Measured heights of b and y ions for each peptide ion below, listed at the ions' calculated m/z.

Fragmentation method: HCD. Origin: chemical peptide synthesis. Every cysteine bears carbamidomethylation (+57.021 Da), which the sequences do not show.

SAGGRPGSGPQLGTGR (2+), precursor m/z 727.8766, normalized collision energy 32
	159.076 : 5 (b2)
	175.119 : 11 (y1)
	216.098 : 4 (b3)
	232.140 : 6 (y2)
	390.210 : 11 (y4)
	429.220 : 55 (b5)
	513.770 : 19 (y11++)
	583.295 : 8 (b7)
	591.821 : 5 (y12++)
	670.327 : 6 (b8)
	727.348 : 92 (b9)
	785.426 : 10 (y8)
	929.480 : 9 (y10)
	952.460 : 10 (b11)
	1026.533 : 100 (y11)
	1065.544 : 11 (b12)
	1223.613 : 6 (b14)
	1280.634 : 12 (b15)

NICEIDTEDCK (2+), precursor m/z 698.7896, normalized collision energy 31
	147.113 : 6 (y1)
	228.134 : 34 (b2)
	307.143 : 53 (y2)
	388.165 : 19 (b3)
	422.170 : 23 (y3)
	517.208 : 11 (b4)
	551.213 : 15 (y4)
	585.226 : 12 (y9++)
	641.768 : 2 (y10++)
	652.261 : 43 (y5)
	767.288 : 66 (y6)
	880.372 : 54 (y7)
	1009.414 : 42 (y8)
	1169.445 : 100 (y9)

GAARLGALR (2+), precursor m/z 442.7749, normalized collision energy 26
	129.066 : 17 (b2)
	175.119 : 100 (y1)
	200.103 : 8 (b3)
	288.203 : 3 (y2)
	299.177 : 5 (b7++)
	343.227 : 2 (y6++)
	356.204 : 19 (b4)
	359.240 : 6 (y3)
	378.746 : 7 (y7++)
	416.262 : 51 (y4)
	469.288 : 7 (b5)
	526.310 : 7 (b6)
	529.346 : 60 (y5)
	597.347 : 46 (b7)
	710.431 : 98 (b8)

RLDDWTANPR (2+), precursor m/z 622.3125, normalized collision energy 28
	175.119 : 5 (y1)
	270.192 : 3 (b2)
	272.172 : 11 (y2)
	385.219 : 35 (b3)
	386.215 : 5 (y3)
	500.246 : 99 (b4)
	558.299 : 2 (y5)
	686.326 : 2 (b5)
	744.379 : 100 (y6)
	787.373 : 3 (b6)
	858.410 : 9 (b7)
	859.406 : 38 (y7)
	972.453 : 26 (b8)
	974.433 : 7 (y8)
	1069.506 : 4 (b9)
	1087.517 : 12 (y9)

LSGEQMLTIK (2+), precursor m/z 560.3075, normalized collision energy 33
	147.113 : 18 (y1)
	201.123 : 51 (b2)
	258.145 : 2 (b3)
	260.197 : 11 (y2)
	361.245 : 32 (y3)
	367.217 : 2 (y6++)
	387.187 : 3 (b4)
	474.329 : 17 (y4)
	503.766 : 3 (y9++)
	605.369 : 25 (y5)
	646.286 : 5 (b6)
	733.428 : 30 (y6)
	860.418 : 2 (b8)
	862.470 : 10 (y7)
	919.492 : 99 (y8)
	1006.524 : 100 (y9)